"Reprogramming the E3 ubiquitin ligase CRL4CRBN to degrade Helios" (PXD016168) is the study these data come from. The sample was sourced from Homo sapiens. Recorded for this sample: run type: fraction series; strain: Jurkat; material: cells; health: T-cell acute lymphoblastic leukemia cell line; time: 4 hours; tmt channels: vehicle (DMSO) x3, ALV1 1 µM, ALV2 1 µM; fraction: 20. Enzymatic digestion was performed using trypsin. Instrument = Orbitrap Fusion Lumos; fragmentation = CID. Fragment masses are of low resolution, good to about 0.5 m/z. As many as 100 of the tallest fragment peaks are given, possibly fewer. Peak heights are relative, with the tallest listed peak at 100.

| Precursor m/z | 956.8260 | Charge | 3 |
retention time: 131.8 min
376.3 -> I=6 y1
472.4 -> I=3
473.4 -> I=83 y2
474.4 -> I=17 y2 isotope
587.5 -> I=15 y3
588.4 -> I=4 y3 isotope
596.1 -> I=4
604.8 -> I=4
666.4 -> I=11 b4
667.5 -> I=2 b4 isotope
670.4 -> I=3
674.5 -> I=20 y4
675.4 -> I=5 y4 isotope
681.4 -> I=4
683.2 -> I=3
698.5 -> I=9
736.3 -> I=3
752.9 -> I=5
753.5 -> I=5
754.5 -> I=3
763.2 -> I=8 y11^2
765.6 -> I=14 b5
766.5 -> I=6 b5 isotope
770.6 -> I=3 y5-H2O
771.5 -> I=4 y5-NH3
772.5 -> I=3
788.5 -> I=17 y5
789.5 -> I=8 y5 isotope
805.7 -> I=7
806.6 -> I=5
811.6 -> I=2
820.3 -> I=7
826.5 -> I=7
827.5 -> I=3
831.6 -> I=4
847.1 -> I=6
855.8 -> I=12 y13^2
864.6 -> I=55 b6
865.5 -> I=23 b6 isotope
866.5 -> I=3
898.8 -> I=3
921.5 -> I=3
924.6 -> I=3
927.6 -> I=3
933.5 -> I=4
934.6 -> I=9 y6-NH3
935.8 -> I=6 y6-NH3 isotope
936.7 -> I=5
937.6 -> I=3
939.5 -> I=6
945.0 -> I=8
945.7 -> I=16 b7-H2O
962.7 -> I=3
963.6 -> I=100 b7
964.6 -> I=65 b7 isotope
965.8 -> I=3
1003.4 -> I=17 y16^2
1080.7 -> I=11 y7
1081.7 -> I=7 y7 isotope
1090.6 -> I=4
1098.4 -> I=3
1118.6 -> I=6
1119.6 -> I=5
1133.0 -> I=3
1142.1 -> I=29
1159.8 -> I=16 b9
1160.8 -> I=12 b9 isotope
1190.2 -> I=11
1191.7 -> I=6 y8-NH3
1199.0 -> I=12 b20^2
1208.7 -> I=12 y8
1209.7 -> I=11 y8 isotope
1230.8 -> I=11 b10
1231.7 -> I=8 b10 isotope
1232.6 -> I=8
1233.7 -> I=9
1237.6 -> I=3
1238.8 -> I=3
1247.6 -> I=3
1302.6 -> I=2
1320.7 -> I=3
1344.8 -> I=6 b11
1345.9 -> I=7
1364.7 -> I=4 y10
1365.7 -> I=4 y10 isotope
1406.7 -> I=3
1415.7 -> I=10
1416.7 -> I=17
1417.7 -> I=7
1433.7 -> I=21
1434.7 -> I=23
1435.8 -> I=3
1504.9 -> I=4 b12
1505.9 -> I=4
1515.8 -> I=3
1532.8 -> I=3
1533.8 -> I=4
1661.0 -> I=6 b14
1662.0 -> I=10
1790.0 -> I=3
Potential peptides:
#1 (+229.16)-TYGDVVVPVANC(+57.02)GVQEYNSNPK(+229.16) | almost certain, 99%
Modified residues: a TMT 6/10/11-plex tag on the N-terminus, carbamidomethylation on C12 and a TMT 6/10/11-plex tag on K22
Precursor mass error: +1.1 ppm
Explained intensity: 66%
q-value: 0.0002
Source protein: 2-oxoglutarate and iron-dependent oxygenase JMJD4 (JMJD4, Q9H9V9)